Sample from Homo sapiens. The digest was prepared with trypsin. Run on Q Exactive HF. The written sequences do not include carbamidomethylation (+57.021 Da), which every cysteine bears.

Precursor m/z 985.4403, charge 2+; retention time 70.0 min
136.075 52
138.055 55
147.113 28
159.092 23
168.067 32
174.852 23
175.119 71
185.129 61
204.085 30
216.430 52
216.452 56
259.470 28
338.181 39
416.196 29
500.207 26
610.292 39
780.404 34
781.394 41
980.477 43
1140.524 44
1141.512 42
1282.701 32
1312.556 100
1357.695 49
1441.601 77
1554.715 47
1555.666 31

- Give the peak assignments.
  [(175.119, "y1"), (338.181, "y2"), (610.292, "y5"), (780.404, "y7"), (980.477, "y9"), (1140.524, "y10"), (1312.556, "y12"), (1441.601, "y13"), (185.129, "b2"), (416.196, "b4"), (136.075, "Imm-Y")]

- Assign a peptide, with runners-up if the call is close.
  LAACLEGN(+0.98)CAEGLGTNYR (95%)

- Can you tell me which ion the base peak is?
  The ion y12 gives the peak at m/z 1312.556; it corresponds to the last 12 residues (GNCAEGLGTNYR), charge 1+.